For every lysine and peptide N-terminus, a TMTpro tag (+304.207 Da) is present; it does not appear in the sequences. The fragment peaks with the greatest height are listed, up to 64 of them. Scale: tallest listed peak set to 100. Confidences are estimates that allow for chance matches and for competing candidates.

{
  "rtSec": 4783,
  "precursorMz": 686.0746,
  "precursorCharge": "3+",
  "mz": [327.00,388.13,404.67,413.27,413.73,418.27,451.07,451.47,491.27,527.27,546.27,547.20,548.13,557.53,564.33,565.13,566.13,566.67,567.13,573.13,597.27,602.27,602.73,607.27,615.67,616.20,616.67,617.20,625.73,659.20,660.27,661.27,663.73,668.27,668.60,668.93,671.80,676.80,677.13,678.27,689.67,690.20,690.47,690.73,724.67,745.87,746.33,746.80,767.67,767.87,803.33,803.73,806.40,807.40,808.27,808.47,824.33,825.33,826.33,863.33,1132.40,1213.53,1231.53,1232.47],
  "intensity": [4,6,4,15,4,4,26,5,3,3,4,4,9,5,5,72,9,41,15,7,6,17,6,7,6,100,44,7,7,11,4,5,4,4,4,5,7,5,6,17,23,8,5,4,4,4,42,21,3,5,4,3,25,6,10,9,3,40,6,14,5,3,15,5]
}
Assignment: IQLFGPDGVFLNK
Confidence: 99%
Elemental formula: C85[13C]14H156N18[15N]4O24
Calculated monoisotopic mass: 2055.2014 Da
Bond coverage: 11 of 12
Protein match: E3 ubiquitin-protein ligase TRIM71 (TRIM71, Q2Q1W2)
Residues: 724-736
Precursor neutral mass: 2055.202 Da
Marked peaks:
451.07  y1+
565.13  y2+
678.27  y3+
825.33  y4+
413.27  y4++
491.27  y6++
597.27  y8++
625.73  y9++
418.27  b1+
546.27  b2+
659.20  b3+
806.40  b4+
863.33  b5+
1132.40  b8+
566.67  b8++
1231.53  b9+
616.20  b9++
689.67  b10++
746.33  b11++
803.33  b12++
547.20  y2-H2O+
548.13  y2-NH3+
661.27  y3-NH3+
808.27  y4-NH3+
1213.53  b9-H2O+
566.13  y2+ iso1
826.33  y4+ iso1
1232.47  b9+ iso1

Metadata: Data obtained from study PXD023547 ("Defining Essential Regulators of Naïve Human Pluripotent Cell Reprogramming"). Sample: Homo sapiens. The sample: material: pluripotent stem cell chromatin; extract: anti-PCGF3+5 chromatin immunoprecipitation (RIME). Digestion: trypsin. The instrument in this experiment was Orbitrap Fusion Lumos; ions were fragmented by CID. The fragment scans are low resolution (about ±0.5 m/z).